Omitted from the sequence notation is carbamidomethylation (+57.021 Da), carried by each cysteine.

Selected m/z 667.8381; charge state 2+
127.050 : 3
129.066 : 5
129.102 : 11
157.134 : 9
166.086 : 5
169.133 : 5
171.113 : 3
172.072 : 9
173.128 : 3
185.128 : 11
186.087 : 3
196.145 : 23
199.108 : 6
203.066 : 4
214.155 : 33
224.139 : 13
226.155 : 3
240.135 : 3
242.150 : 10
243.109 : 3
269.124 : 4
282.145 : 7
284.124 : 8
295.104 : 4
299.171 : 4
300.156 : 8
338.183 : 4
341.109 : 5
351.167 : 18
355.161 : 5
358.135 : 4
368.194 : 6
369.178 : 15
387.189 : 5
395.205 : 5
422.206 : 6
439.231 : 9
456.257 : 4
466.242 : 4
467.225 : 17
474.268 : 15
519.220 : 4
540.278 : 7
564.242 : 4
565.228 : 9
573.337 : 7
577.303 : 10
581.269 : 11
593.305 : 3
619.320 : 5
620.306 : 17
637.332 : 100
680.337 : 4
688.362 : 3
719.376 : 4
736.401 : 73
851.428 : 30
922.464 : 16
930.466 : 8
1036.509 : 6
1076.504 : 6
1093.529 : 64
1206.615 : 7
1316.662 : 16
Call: QLGNADVPTTRY (confident)
Monoisotopic mass: 1333.6626 Da | Precursor mass error: -0.7 ppm | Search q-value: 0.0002 | Source protein: Complex I-B14.7 (nduf-11, Q17512) | Location: 316-327 | Species: Caenorhabditis elegans | Measured neutral mass: 1333.662 Da | Specificity: one end was not made by the enzyme | Stretches of unproven order: none
Marked peaks:
ion	m/z
y2	338.183
y3	439.231
y4	540.278
y5	637.332
y6	736.401
y7	851.428
y8	922.464
y9	1036.509
y10	1093.529
y11	1206.615
b2	242.150
b3	299.171
b11^2+	577.303
y3-17	422.206
y5-18	619.320
y5-17	620.306
y6-17	719.376
y10-17	1076.504
b2-18	224.139
b3-17	282.145
b4-18	395.205
b5-18	466.242
b5-17	467.225
b6-18	581.269
b7-18	680.337
a2	214.155
int(LG)	171.113
int(GN)	172.072
int(NA)	186.087
int(PT)	199.108
int(GNA)	243.109
int(PTT)	300.156
int(GNAD)	358.135
int(PTTR)	456.257

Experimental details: The sample was prepared from Caenorhabditis elegans. For digestion, chymotrypsin was used.